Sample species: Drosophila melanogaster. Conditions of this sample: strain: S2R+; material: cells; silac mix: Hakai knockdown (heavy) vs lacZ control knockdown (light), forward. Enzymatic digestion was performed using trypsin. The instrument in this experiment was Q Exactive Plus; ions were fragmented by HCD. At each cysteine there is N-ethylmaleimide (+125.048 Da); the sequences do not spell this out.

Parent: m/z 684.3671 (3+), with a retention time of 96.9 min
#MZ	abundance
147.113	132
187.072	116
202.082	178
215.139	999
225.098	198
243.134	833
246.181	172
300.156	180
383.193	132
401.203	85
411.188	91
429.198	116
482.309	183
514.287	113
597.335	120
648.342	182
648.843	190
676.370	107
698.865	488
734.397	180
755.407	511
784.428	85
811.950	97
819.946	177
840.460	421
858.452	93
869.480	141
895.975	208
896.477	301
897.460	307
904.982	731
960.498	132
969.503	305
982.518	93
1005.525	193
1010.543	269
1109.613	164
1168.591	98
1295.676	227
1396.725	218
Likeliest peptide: IEEGLLTGEVLYHDHVVK (0.99)
Molecular formula: C93H147N23O29 | Monoisotopic mass: 2050.0735 Da | Precursor mass error: +2.9 ppm | Matched intensity: 83% | Cleavages seen: 15 of 17 | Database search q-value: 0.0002 | Source protein: Protein Peter pan (ppan, Q9VDE5) | Stretches of unproven order: G8-E9, H15-V16
Ions assigned: 215.14 (a2), 243.13 (b2), 904.98 (y16(2+)), 755.41 (y13(2+)), 698.87 (y12(2+)), 840.46 (y15(2+)), 897.46 (y7), 969.50 (y17(2+)), 896.48 (y16-18(2+) 13C), 1010.54 (y8), 1295.68 (y11), 1396.73 (y12), 895.98 (y16-18(2+)), 648.84 (y11(2+) 13C), 482.31 (y4), 648.34 (y11(2+)), 734.40 (y6), 300.16 (internal EGL), 246.18 (y2), 1109.61 (y9), 147.11 (y1), 960.50 (y17-18(2+)), 597.34 (y5), 187.07 (internal EG), 429.20 (b4), 811.95 (y14(2+)), 411.19 (b4-18), 401.20 (a4)